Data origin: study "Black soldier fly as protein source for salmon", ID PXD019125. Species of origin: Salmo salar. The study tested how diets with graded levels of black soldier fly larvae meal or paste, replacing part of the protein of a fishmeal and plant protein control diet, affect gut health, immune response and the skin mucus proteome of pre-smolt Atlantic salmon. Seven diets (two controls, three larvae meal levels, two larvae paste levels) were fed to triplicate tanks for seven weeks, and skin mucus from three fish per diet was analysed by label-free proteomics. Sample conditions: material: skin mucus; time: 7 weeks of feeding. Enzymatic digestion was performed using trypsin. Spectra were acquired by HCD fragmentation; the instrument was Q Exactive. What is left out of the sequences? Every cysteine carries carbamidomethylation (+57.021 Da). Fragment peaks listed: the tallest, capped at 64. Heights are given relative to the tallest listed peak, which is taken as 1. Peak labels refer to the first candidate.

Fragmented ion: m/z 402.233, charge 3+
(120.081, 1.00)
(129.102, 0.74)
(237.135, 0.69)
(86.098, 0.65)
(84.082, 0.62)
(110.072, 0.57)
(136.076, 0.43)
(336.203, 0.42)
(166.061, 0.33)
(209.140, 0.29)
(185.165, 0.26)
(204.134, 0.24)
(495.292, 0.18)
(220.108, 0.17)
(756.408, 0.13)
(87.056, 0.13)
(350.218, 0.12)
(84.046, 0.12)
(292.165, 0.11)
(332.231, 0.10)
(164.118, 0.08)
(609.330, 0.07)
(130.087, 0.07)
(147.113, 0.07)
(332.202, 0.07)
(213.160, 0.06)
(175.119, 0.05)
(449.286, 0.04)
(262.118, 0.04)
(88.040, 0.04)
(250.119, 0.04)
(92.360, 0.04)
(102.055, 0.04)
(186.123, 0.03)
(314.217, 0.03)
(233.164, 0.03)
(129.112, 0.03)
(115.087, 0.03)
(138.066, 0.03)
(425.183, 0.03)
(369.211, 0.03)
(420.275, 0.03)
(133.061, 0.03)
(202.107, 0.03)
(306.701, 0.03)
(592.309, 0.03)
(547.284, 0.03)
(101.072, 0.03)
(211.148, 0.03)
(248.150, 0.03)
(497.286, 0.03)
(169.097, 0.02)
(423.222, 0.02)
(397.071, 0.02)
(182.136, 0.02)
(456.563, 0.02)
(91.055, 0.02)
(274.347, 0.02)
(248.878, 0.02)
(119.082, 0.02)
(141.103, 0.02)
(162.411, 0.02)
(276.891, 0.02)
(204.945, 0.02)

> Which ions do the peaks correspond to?
147.113 y(1)
204.134 y(2)
332.231 y(3)
495.292 y(4)
248.150 y(4)^2
609.330 y(5)
756.408 y(6)
369.211 y(9)^3
237.135 b(2)
336.203 b(3)
449.286 b(4)
129.102 y(1)-H2O
130.087 y(1)-NH3
186.123 y(2)-H2O
314.217 y(3)-H2O
592.309 y(5)-NH3
209.140 a(2)
185.165 int(VI-CO)
213.160 int(VI)
262.118 int(FN)
292.165 int(YK)
350.218 int(HVI)
425.183 int(FNY)
497.286 int(HVIF)
84.082 imm K-NH3
86.098 imm L/I
87.056 imm N
110.072 imm H
120.081 imm F
136.076 imm Y

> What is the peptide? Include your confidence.
VHVIFNYKGK - 0.99